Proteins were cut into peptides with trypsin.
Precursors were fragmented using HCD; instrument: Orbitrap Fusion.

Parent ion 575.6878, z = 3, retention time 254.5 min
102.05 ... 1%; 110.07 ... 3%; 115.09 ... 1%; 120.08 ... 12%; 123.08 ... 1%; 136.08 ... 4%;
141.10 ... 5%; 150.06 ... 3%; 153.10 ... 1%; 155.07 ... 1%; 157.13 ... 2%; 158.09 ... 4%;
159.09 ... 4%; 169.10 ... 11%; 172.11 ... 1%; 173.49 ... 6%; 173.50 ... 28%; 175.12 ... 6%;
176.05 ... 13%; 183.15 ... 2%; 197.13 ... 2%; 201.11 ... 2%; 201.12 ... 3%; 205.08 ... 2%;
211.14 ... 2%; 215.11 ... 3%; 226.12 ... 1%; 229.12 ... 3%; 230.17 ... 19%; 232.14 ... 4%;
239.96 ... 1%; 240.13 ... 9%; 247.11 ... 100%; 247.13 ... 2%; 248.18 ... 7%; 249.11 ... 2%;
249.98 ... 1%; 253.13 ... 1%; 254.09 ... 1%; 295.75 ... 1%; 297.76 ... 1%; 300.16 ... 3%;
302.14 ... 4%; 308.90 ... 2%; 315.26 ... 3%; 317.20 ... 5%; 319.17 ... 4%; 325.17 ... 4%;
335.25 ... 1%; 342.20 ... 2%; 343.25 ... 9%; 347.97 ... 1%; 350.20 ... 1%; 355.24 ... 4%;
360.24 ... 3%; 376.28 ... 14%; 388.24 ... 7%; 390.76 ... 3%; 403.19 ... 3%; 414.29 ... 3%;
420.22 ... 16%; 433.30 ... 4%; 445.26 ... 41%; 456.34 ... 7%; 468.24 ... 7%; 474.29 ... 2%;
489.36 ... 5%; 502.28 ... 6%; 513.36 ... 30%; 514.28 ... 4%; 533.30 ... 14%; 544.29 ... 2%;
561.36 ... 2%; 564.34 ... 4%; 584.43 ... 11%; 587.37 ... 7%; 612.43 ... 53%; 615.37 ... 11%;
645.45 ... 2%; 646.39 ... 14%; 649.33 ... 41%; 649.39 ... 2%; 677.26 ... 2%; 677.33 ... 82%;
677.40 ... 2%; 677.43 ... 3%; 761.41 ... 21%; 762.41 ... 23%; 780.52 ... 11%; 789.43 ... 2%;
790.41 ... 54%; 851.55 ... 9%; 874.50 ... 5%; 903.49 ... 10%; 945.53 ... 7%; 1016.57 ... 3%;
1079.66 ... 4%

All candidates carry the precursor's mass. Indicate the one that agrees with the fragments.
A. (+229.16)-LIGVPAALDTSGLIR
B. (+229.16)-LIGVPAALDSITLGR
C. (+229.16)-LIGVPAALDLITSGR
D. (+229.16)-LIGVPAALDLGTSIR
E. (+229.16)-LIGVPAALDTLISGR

C, i.e. (+229.16)-LIGVPAALDLITSGR. Count of matched b and y ions: 13 for A, 14 for B, 17 for C, 14 for D and 15 for E.

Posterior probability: 99%
Identified fragments:
m/z 158.09: y1-NH3+
m/z 175.12: y1+
m/z 215.11: y2-NH3+
m/z 230.17: whole tag
m/z 232.14: y2+
m/z 240.13: int(PAA)
m/z 300.16: int(ALD)
m/z 302.14: y3-NH3+
m/z 315.26: a1+
m/z 319.17: y3+
m/z 342.20: int(LDL)
m/z 343.25: b1+
m/z 403.19: y4-NH3+
m/z 420.22: y4+
m/z 456.34: b2+
m/z 468.24: int(PAALD)
m/z 513.36: b3+
m/z 533.30: y5+
m/z 584.43: a4+
m/z 612.43: b4+
m/z 646.39: y6+
m/z 761.41: y7+
m/z 780.52: b6+
m/z 851.55: b7+
m/z 874.50: y8+
m/z 945.53: y9+
m/z 1016.57: y10+
m/z 1079.66: b9+